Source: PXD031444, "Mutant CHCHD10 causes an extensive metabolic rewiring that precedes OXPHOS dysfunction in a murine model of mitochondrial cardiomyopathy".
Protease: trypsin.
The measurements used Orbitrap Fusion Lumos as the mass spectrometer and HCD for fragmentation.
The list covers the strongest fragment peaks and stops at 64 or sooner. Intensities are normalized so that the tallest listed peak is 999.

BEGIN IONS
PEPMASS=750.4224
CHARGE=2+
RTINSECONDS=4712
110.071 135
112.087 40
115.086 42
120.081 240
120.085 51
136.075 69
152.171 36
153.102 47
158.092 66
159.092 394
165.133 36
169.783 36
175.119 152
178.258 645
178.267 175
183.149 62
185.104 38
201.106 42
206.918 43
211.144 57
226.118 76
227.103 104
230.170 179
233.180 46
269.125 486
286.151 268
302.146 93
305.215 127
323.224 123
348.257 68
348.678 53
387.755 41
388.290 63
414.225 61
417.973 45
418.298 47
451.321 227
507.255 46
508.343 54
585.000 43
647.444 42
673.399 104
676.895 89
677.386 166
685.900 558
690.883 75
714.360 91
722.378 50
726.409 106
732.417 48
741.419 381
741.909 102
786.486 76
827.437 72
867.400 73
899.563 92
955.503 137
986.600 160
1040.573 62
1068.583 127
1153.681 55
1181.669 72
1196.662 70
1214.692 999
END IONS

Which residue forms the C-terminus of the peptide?
Arginine (R).

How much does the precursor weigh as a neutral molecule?
The calculation (m/z − 1.00728) × 2 returns 1498.830 Da.

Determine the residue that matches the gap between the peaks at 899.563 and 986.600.
The residue mass of serine (S) is 87.032, which matches the gap of 87.037.

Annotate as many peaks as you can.
y1 +R = 175.119, y6 = 673.399, y7 +L = 786.486, y8 +L = 899.563, y9 +S = 986.600, y11 +PM = 1214.692, y12++ +R = 685.900, b2 +ER = 286.151, b6 = 714.360, b7 +L = 827.437, b7++ = 414.225, b8 +Q = 955.503, b9 +L = 1068.583, b10 +L = 1181.669, y1-NH3 = 158.092, y3-NH3 = 302.146, y12-H2O++ = 676.895, y12-NH3++ = 677.386, b2-NH3 = 269.125, b6-H2O++ = 348.678, a10 = 1153.681, prec-H2O++ = 741.419, prec-NH3++ = 741.909, immonium R-NH3 = 112.087

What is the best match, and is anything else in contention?
ERPMSLLQLLGSR [99%]

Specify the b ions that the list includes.
b2, b6, b7, b8, b9 and b10.

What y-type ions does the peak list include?
y1, y6, y7, y8, y9, y11 and y12.

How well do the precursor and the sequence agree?
Calc. m/z 750.4218, error +0.8 ppm.